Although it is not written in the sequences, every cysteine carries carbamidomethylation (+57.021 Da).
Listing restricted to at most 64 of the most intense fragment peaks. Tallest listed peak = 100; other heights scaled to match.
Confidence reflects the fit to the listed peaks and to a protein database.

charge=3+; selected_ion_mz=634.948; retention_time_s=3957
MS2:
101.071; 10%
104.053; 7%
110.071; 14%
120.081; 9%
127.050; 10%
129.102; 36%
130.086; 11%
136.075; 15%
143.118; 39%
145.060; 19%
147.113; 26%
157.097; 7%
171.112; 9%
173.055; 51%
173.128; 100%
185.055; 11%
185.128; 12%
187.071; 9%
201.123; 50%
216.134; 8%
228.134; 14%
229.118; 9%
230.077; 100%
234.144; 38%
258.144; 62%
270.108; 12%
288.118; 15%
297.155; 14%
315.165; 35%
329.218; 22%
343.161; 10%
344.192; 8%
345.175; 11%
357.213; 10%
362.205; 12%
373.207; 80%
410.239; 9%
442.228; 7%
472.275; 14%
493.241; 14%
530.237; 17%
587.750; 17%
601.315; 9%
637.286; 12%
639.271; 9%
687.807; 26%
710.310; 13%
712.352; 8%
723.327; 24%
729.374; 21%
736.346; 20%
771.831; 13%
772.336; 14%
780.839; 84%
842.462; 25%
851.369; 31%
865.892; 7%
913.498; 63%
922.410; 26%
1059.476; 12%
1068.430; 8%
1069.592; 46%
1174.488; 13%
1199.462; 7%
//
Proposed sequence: DGGIDATVDHAN[Deamidated]GWMQSK
P(correct): 99%
Modified residues: deamidation on N12
Formula: C79H119N23O30S
Calculated mass: 1901.8214 Da
Share of listed intensity explained: 66%
Backbone bonds with an ion: 15 of 17
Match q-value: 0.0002
Protein: PCI domain-containing protein (AXG93_4170s1120, A0A176VMY3)
Species: Marchantia polymorpha
Peak annotations: immonium Q at 101.071 | immonium M at 104.053 | immonium H at 110.071 | y1-18 at 129.102 | y1-17 at 130.086 | GI-28 internal at 143.118 | a2 at 145.060 | y1 at 147.113 | GI internal at 171.112 | b2 at 173.055 | TV-28 internal at 173.128 | DA internal at 187.071 | TV internal at 201.123 | y2-18 at 216.134 | GGI internal at 228.134 | ID internal at 229.118 | b3 at 230.077 | y2 at 234.144 | DAT-18 internal at 270.108 | DAT internal at 288.118 | a4 at 315.165 | b4 at 343.161 | y3-18 at 344.192 | y3-17 at 345.175 | y3 at 362.205 | y4 at 493.241 | y9^2 at 530.237 | y10^2 at 587.750 | y11^2 at 637.286 | y12^2 at 687.807 | y13^2 at 723.327 | y6 at 736.346 | y14-18^2 at 771.831 | y14-18^2 13C at 772.336 | y14^2 at 780.839 | y7 at 851.369 | y16^2 at 865.892 | y8 at 922.410 | y10 at 1174.488

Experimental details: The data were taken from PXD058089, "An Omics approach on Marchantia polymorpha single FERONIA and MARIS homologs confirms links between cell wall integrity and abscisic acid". Taxonomy: Marchantia polymorpha. Thalli with rhizoids ground, urea/DTT extraction, chloroform-methanol precipitation, trypsin digest; pooled library SCX StageTip fractionation; EASY-nLC 1200 C18 nanoLC, Q Exactive Plus, data-dependent Top15 HCD. Conditions of this sample: run type: fraction series; material: thallus with rhizoids; pooled conditions: Tak-1, Tak-2, Mpfer-1, Mpmri-1; extract: strong cation exchange fractionation; fraction: SCX fraction 5. The protease here was trypsin. Which instrument and fragmentation? Q Exactive Plus and HCD.